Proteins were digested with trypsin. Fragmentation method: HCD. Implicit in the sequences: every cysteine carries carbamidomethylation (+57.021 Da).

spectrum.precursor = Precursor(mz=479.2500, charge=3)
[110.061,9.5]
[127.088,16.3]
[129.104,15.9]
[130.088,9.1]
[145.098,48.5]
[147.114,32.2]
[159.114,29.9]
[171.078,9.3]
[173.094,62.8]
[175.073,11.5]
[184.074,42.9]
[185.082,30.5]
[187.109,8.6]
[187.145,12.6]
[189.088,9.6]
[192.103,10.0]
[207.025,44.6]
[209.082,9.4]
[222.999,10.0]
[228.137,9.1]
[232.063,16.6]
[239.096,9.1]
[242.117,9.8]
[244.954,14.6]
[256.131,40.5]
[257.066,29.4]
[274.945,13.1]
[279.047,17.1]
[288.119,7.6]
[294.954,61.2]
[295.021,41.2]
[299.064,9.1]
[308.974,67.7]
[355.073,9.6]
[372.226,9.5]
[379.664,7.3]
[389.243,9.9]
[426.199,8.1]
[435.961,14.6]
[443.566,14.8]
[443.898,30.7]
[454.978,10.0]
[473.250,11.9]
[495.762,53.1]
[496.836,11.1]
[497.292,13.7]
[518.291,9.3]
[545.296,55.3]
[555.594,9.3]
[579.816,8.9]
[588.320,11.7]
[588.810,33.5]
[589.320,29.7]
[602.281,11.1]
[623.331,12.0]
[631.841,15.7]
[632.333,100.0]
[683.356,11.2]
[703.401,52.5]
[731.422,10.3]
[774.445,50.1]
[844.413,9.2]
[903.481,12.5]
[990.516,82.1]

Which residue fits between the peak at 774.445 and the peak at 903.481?
Gap: 129.036 | Match: glutamine (Q) with deamidation | Residue mass: 129.043

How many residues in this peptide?
Its length is 14 residues.

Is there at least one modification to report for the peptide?
Yes. The peptide carries the following: deamidation on Q7.

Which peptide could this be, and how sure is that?
* ATSSVSQ[Deamidated]AGKELEK 0.99

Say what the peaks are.
129.10  y1-H2O
130.09  y1-NH3
145.10  a2
147.11  y1
159.11  internal SV-CO
171.08  internal TS-H2O
173.09  b2
175.07  internal SS
187.11  internal SV
189.09  internal TS
242.12  b3-H2O
288.12  internal SQ[Deamidated]A
389.24  y3
473.25  p-H2O 3+
495.76  y9 2+
518.29  y4
545.30  y10 2+
579.82  y11-H2O 2+
588.81  y11 2+
623.33  y12-H2O 2+
632.33  y12 2+
703.40  y6
774.45  y7
903.48  y8
990.52  y9

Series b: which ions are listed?
b2.

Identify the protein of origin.
Cas scaffolding protein family member 4 (CASS4, Q9NQ75), residues 355 to 368.

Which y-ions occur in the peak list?
y1, y3, y4, y6, y7, y8, y9, y10, y11 and y12.

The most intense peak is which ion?
The ion observed at m/z 632.333 is y12 2+. It represents the last 12 residues (SSVSQAGKELEK), charge 2+.